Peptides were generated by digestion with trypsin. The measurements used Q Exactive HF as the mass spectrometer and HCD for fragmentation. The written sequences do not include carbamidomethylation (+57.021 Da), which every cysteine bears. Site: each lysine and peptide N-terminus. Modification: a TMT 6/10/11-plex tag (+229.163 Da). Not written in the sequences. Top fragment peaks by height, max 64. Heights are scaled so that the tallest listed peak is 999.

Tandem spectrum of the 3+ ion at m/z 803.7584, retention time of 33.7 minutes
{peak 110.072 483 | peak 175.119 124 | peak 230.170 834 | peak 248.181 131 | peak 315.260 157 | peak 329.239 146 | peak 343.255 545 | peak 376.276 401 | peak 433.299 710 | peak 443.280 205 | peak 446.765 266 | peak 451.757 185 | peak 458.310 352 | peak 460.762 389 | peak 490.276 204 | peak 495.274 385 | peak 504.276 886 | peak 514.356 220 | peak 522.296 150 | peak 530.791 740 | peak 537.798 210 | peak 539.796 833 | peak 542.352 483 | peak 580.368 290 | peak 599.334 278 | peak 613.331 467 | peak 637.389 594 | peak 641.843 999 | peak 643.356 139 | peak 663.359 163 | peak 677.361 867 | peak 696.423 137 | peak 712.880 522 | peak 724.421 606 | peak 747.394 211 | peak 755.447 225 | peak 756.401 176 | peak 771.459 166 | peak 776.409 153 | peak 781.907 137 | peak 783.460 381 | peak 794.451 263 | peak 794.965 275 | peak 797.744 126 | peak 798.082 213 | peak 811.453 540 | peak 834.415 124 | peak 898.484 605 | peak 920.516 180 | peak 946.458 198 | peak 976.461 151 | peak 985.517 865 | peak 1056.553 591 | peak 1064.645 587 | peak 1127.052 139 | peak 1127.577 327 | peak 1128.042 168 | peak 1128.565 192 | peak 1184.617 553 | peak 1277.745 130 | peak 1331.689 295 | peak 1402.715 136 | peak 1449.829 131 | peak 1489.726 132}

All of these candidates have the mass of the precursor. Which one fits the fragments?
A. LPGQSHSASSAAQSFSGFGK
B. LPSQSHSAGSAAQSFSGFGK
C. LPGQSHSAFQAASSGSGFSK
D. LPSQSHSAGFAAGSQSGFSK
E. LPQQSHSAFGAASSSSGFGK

E, sequence LPQQSHSAFGAASSSSGFGK. Matches (b and y ions) = 8 for A, 7 for B, 13 for C, 3 for D and 24 for E.

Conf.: 99%
Peak labels: 110.072 imm H, 230.170 cleaved tag, 315.260 a(1)+, 343.255 b(1)+, 376.276 y(1)+, 433.299 y(2)+, 451.757 b(6)-H2O++, 460.762 b(6)++, 495.274 b(7)-H2O++, 504.276 b(7)++, 530.791 b(8)-H2O++, 539.796 b(8)++, 580.368 y(3)+, 613.331 b(9)++, 637.389 y(4)+, 641.843 b(10)++, 677.361 b(11)++, 696.423 b(4)+, 712.880 b(12)++, 724.421 y(5)+, 747.394 b(13)-H2O++, 756.401 b(13)++, 783.460 b(5)+, 798.082 prec-NH3+++, 811.453 y(6)+, 834.415 b(15)-H2O++, 898.484 y(7)+, 920.516 b(6)+, 985.517 y(8)+, 1056.553 y(9)+, 1184.617 y(11)+, 1331.689 y(12)+, 1402.715 y(13)+